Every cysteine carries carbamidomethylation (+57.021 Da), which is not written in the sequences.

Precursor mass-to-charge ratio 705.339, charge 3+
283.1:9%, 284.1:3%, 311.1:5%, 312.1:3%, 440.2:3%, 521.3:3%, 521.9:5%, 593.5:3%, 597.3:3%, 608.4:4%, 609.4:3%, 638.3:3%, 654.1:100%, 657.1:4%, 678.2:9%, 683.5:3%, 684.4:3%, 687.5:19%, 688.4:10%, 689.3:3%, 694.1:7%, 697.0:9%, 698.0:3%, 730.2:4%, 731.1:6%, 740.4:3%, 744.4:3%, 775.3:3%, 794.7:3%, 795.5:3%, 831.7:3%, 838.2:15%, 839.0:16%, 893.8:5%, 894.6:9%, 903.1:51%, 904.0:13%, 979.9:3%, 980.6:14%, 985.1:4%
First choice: FYESENESSPSIFSIHLK - 0.90
Molecular formula: C96H140N22O32 | Monoisotopic mass: 2113.0004 Da | Bond coverage: 6 of 17 | Specificity: one end was not made by the enzyme | Order taken from the database: F1-Y2, S4-E7, P10-I12, S14-K18
Explained peaks:
283.1:9% = a2, 284.1:3% = unknown, 311.1:5% = b2, 312.1:3% = unknown, 440.2:3% = b3, 521.3:3% = y9^2, 521.9:5% = unknown, 593.5:3% = unknown, 597.3:3% = y5, 608.4:4% = y11^2, 609.4:3% = unknown, 638.3:3% = b5-18, 654.1:100% = unknown, 657.1:4% = unknown, 678.2:9% = unknown, 683.5:3% = unknown, 684.4:3% = unknown, 687.5:19% = unknown, 688.4:10% = unknown, 689.3:3% = unknown, 694.1:7% = unknown, 697.0:9% = unknown, 698.0:3% = unknown, 730.2:4% = unknown, 731.1:6% = unknown, 740.4:3% = unknown, 744.4:3% = y6, 775.3:3% = unknown, 794.7:3% = unknown, 795.5:3% = unknown, 831.7:3% = unknown, 838.2:15% = y15^2, 839.0:16% = unknown, 893.8:5% = unknown, 894.6:9% = unknown, 903.1:51% = unknown, 904.0:13% = unknown, 979.9:3% = unknown, 980.6:14% = unknown, 985.1:4% = unknown

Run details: The sample: run type: standard; material: synthetic tryptic peptide pool. Acquired on Orbitrap Fusion ETD with CID. Fragment masses are of low resolution, good to about 0.5 m/z. Source: synthetic peptides.